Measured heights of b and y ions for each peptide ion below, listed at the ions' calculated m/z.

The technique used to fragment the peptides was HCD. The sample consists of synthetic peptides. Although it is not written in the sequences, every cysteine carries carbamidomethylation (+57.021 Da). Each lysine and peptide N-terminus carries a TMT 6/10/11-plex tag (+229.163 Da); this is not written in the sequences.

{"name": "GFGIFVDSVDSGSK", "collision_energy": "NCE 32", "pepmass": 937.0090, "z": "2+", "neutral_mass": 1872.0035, "mz": [287.192, 376.276, 434.260, 463.308, 491.282, 520.329, 604.366, 607.361, 722.388, 751.434, 821.457, 850.502, 908.489, 965.529, 1023.516, 1052.561, 1122.584, 1266.657, 1269.652], "intensity": [0.182, 0.182, 0.182, 0.091, 0.273, 0.182, 0.545, 1.000, 0.273, 0.364, 0.091, 0.273, 0.727, 0.636, 0.364, 0.091, 0.182, 0.364, 0.273], "label": ["b(1)", "y(1)", "b(2)", "y(2)", "b(3)", "y(3)", "b(4)", "y(4)", "y(5)", "b(5)", "y(6)", "b(6)", "y(7)", "b(7)", "y(8)", "b(8)", "y(9)", "b(10)", "y(10)"]}

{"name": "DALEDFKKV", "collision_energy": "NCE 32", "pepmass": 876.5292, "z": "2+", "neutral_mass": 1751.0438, "mz": [345.197, 416.234, 475.344, 490.339, 529.318, 547.852, 612.374, 639.361, 658.361, 668.916, 704.434, 773.388, 817.990, 832.602, 920.456, 979.670, 1094.697, 1223.740, 1277.714, 1336.824, 1407.861], "intensity": [0.400, 0.230, 0.140, 0.690, 0.240, 0.160, 0.050, 0.100, 0.220, 0.070, 1.000, 0.740, 0.580, 0.100, 0.060, 0.540, 0.160, 0.160, 0.070, 0.080, 0.120], "label": ["b(1)", "b(2)", "y(2)", "y(4)^2", "b(3)", "y(5)^2", "y(6)^2", "b(7)^2", "b(4)", "y(7)^2", "y(8)^2", "b(5)", "b(8)^2", "y(3)", "b(6)", "y(4)", "y(5)", "y(6)", "b(7)", "y(7)", "y(8)"]}

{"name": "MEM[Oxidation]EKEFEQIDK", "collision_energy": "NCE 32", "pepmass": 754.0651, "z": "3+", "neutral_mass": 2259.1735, "mz": [361.211, 366.726, 376.276, 490.253, 491.303, 562.298, 604.387, 626.820, 700.354, 747.932, 764.875, 766.331, 812.453, 828.904, 861.488, 885.446, 942.960, 950.492, 1008.556, 1137.599, 1884.912], "intensity": [0.170, 0.020, 1.000, 0.180, 0.310, 0.060, 0.180, 0.170, 0.140, 0.240, 0.180, 0.050, 0.140, 0.150, 0.170, 0.100, 0.260, 0.090, 0.190, 0.080, 0.040], "label": ["b(1)", "y(4)^2", "y(1)", "b(2)", "y(2)", "b(5)^2", "y(3)", "b(6)^2", "b(7)^2", "y(8)^2", "b(8)^2", "b(4)", "y(9)^2", "b(9)^2", "y(5)", "b(10)^2", "b(11)^2", "y(11)^2", "y(6)", "y(7)", "b(11)"]}

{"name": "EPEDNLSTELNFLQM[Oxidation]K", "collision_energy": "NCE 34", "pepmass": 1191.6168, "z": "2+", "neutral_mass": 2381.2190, "mz": [359.213, 376.276, 456.266, 523.311, 585.308, 634.350, 651.370, 700.335, 764.454, 814.378, 899.466, 911.522, 927.462, 1012.514, 1014.494, 1025.565, 1115.542, 1138.649, 1244.584, 1267.692, 1357.668, 1368.740, 1455.771, 1471.711, 1682.898, 1731.864], "intensity": [1.000, 0.270, 0.030, 0.120, 0.120, 0.010, 0.140, 0.690, 0.070, 0.150, 0.060, 0.060, 0.150, 0.050, 0.070, 0.060, 0.040, 0.050, 0.090, 0.020, 0.040, 0.020, 0.040, 0.040, 0.020, 0.010], "label": ["b(1)", "y(1)", "b(2)", "y(2)", "b(3)", "y(8)^2", "y(3)", "b(4)", "y(4)", "b(5)", "y(13)^2", "y(5)", "b(6)", "y(15)^2", "b(7)", "y(6)", "b(8)", "y(7)", "b(9)", "y(8)", "b(10)", "y(9)", "y(10)", "b(11)", "y(12)", "b(13)"]}

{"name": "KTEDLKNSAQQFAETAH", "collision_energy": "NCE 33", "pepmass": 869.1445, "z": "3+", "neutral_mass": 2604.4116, "mz": [156.077, 227.114, 328.162, 409.263, 457.204, 466.776, 528.241, 587.428, 675.310, 688.476, 701.947, 758.969, 802.485, 837.444, 838.003, 902.033, 932.545, 966.062, 1039.596, 1045.629, 1075.115, 1139.636, 1190.160, 1225.678], "intensity": [1.000, 0.270, 0.150, 0.010, 0.060, 0.100, 0.070, 0.070, 0.020, 0.020, 0.070, 0.090, 0.100, 0.060, 0.110, 0.220, 0.190, 0.290, 0.180, 0.020, 0.180, 0.300, 0.190, 0.200], "label": ["y(1)", "y(2)", "y(3)", "b(3)^2", "y(4)", "b(4)^2", "y(5)", "b(1)", "y(6)", "b(2)", "b(6)^2", "b(7)^2", "b(8)^2", "y(13)^2", "b(9)^2", "b(10)^2", "b(4)", "b(11)^2", "b(12)^2", "b(5)", "b(13)^2", "b(14)^2", "b(15)^2", "b(16)^2"]}

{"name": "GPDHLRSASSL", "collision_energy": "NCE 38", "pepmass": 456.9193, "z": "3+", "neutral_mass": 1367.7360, "mz": [110.071, 132.102, 219.134, 287.192, 318.669, 375.211, 453.261, 496.777, 499.271, 532.296, 575.812, 619.328, 620.336, 636.330, 733.420, 749.414], "intensity": [0.500, 0.550, 0.190, 0.160, 0.210, 0.060, 0.180, 0.150, 1.000, 0.270, 0.410, 0.190, 0.130, 0.190, 0.100, 0.050], "label": ["immonium H", "y(1)", "y(2)", "b(1)", "b(4)^2", "b(5)^2", "b(6)^2", "b(7)^2", "b(3)", "b(8)^2", "b(9)^2", "b(10)^2", "y(6)", "b(4)", "y(7)", "b(5)"]}

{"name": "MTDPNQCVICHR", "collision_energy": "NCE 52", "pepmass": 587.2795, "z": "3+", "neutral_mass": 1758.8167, "mz": [175.119, 312.178, 361.211, 462.258, 472.209, 577.285, 585.293, 674.338, 684.361, 788.381, 844.392], "intensity": [0.400, 0.110, 0.310, 0.170, 0.140, 1.000, 0.130, 0.040, 0.060, 0.030, 0.030], "label": ["y(1)", "y(2)", "b(1)", "b(2)", "y(3)", "b(3)", "y(4)", "b(4)", "y(5)", "b(5)", "y(6)"]}

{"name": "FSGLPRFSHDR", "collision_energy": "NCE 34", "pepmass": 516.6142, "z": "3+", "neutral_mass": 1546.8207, "mz": [175.119, 214.106, 257.622, 290.146, 377.239, 427.205, 444.269, 457.733, 464.271, 514.237, 517.803, 521.292, 542.786, 561.319, 586.302, 629.848, 634.376, 661.305, 687.362, 1121.630], "intensity": [1.000, 0.020, 0.020, 0.050, 0.090, 0.050, 0.080, 0.030, 0.120, 0.130, 0.130, 0.590, 0.020, 0.100, 0.050, 0.060, 0.330, 0.210, 0.330, 0.020], "label": ["y(1)", "y(3)^2", "y(4)^2", "y(2)", "b(1)", "y(3)", "b(6)^2", "y(7)^2", "b(2)", "y(4)", "b(7)^2", "b(3)", "y(9)^2", "b(8)^2", "y(10)^2", "b(9)^2", "b(4)", "y(5)", "b(10)^2", "b(8)"]}

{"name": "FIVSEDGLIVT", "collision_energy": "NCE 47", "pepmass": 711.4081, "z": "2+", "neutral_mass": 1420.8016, "mz": [120.066, 219.134, 377.239, 490.323, 589.391, 676.423, 805.466, 920.493, 977.514, 1090.598], "intensity": [0.050, 0.060, 0.800, 1.000, 0.730, 0.310, 0.170, 0.700, 0.780, 0.030], "label": ["y(1)", "y(2)", "b(1)", "b(2)", "b(3)", "b(4)", "b(5)", "b(6)", "b(7)", "b(8)"]}

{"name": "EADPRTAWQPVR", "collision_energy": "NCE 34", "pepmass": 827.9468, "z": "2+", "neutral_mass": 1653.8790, "mz": [175.119, 359.213, 371.240, 545.277, 555.812, 648.844, 798.431, 857.463, 1110.617], "intensity": [0.060, 0.020, 0.020, 0.340, 1.000, 0.010, 0.030, 0.020, 0.110], "label": ["y(1)", "b(1)", "y(3)", "b(3)", "y(9)^2", "y(11)^2", "b(5)", "y(7)", "y(9)"]}

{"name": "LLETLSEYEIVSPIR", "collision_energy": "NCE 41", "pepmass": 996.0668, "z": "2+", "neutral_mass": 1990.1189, "mz": [175.119, 288.203, 343.254, 385.256, 456.338, 472.288, 571.356, 585.381, 684.440, 686.429, 799.513, 813.483, 886.545, 976.546, 1015.587, 1105.589, 1178.651, 1192.621, 1305.705, 1307.693, 1406.753, 1420.777, 1535.795, 1648.879], "intensity": [0.480, 0.020, 1.000, 0.240, 0.420, 0.200, 0.110, 0.550, 0.300, 0.390, 0.220, 0.060, 0.170, 0.210, 0.300, 0.050, 0.120, 0.160, 0.090, 0.190, 0.150, 0.030, 0.100, 0.100], "label": ["y(1)", "y(2)", "b(1)", "y(3)", "b(2)", "y(4)", "y(5)", "b(3)", "y(6)", "b(4)", "b(5)", "y(7)", "b(6)", "y(8)", "b(7)", "y(9)", "b(8)", "y(10)", "y(11)", "b(9)", "y(12)", "b(10)", "y(13)", "y(14)"]}

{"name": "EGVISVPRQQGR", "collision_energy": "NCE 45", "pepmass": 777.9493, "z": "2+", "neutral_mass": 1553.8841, "mz": [175.119, 232.140, 359.213, 360.199, 416.234, 464.260, 488.258, 515.303, 534.324, 598.847, 628.387, 662.383, 690.893, 715.419, 741.411, 814.487, 927.512, 1040.596, 1196.686], "intensity": [0.540, 0.090, 0.630, 0.100, 1.000, 0.040, 0.110, 1.000, 0.060, 0.050, 0.620, 0.040, 0.060, 0.990, 0.080, 0.220, 0.050, 0.310, 0.080], "label": ["y(1)", "y(2)", "b(1)", "y(3)", "b(2)", "y(8)^2", "y(4)", "b(3)", "b(8)^2", "y(11)^2", "b(4)", "b(10)^2", "b(11)^2", "b(5)", "y(6)", "b(6)", "y(8)", "y(9)", "y(11)"]}